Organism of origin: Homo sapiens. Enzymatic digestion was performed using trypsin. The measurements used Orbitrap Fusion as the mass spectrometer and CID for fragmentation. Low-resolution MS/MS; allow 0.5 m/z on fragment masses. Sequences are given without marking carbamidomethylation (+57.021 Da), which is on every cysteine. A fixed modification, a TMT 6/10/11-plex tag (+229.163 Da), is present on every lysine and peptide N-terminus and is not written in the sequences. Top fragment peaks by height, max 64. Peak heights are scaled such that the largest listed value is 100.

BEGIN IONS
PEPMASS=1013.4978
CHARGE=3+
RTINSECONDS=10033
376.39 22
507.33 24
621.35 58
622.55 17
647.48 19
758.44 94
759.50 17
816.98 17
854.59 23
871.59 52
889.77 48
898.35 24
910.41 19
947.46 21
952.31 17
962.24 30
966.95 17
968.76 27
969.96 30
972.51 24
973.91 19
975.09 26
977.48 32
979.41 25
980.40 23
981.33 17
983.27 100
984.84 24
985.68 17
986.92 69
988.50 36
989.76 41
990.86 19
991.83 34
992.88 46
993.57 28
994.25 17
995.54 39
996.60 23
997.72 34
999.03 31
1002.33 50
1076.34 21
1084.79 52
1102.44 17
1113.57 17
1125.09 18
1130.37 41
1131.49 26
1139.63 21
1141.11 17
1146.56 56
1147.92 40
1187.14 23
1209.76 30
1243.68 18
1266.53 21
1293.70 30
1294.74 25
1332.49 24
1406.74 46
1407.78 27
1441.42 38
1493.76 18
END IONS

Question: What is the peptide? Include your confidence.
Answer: DYCWEYFLSSNTLQMLHNMK
Chance of being right: 0.90
Alternative assignments: none in contention

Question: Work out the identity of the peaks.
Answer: 983.27 = b5+; 758.44 = y4+; 621.35 = y3+; 1146.56 = b6+; 871.59 = y5+; 1084.79 = b15++; 1002.33 = y6+; 1406.74 = b8+; 1130.37 = y7+; 1209.76 = b17++; 1293.70 = b7+; 1407.78 = b8+ isotope; 1131.49 = y7+ isotope; 1294.74 = b7+ isotope; 507.33 = y2+; 1332.49 = b19++; 898.35 = b12++; 854.59 = b4+ or y5-NH3+; 376.39 = y1+; 947.46 = y14++; 1266.53 = b18++ or y18++; 647.48 = b7++; 1243.68 = y8+; 1493.76 = b9+; 622.55 = y3+ isotope; 759.50 = y4+ isotope; 1141.11 = b16++; 816.98 = y12++; 1113.57 = y7-NH3+

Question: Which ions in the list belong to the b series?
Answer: b5, b6, b7, b8, b9, b12, b15, b16, b17 and b19.

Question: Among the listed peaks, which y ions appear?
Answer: y1, y2, y3, y4, y5, y6, y7, y8, y12 and y14.

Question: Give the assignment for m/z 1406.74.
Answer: At m/z 1406.74 the ion is b8+, which denotes the first 8 residues (DYCWEYFL), charge 1+.